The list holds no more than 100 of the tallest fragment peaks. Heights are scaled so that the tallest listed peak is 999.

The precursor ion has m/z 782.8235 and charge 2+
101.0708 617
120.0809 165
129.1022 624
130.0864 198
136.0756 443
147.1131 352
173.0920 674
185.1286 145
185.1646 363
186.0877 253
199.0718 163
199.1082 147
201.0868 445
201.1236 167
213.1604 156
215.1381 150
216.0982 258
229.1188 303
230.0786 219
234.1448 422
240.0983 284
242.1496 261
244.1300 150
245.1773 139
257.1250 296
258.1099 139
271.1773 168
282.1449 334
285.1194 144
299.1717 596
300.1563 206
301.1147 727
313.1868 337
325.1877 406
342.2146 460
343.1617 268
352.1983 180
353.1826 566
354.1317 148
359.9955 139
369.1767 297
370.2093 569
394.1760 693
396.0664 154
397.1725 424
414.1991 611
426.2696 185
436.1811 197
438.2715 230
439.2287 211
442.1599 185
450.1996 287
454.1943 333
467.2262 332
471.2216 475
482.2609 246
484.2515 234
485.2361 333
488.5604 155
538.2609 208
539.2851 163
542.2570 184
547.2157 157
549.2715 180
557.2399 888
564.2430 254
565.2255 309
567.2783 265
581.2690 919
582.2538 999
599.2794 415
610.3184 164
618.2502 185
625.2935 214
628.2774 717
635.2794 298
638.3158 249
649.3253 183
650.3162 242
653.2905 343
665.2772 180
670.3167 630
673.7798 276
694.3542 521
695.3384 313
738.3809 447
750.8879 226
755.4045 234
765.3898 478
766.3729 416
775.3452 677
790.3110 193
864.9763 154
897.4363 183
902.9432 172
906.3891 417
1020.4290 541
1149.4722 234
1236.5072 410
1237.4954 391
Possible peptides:
* AEQSENMFAYC[+57.0215]SK | 99%
Theoretical neutral mass: 1563.6334 Da | Intensity explained: 27% | Bonds covered: 11 of 12 | Neutral mass: 1563.632 Da | Order not fixed by the main ion series: A1-E2
Annotation: Imm-Q = 101.0708; Imm-F = 120.0809; y1-H2O+ = 129.1022; y1-NH3+ = 130.0864; Imm-Y = 136.0756; y1+ = 147.1131; a2+ = 173.0920; b2+ = 201.0868; y2+ = 234.1448; y3+ = 394.1760; y4+ = 557.2399; y5+ = 628.2774; y11-H2O++ = 673.7798; y6+ = 775.3452; b7+ = 790.3110; y7+ = 906.3891; y8+ = 1020.4290; y9+ = 1149.4722; y10+ = 1236.5072

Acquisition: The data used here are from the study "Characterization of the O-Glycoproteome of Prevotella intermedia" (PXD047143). The sample analysed here came from Prevotella intermedia ATCC 25611 = DSM 20706. Sample details: strain: ATCC 25611. Proteolysis was carried out with trypsin. Acquisition was done on Orbitrap Fusion Lumos.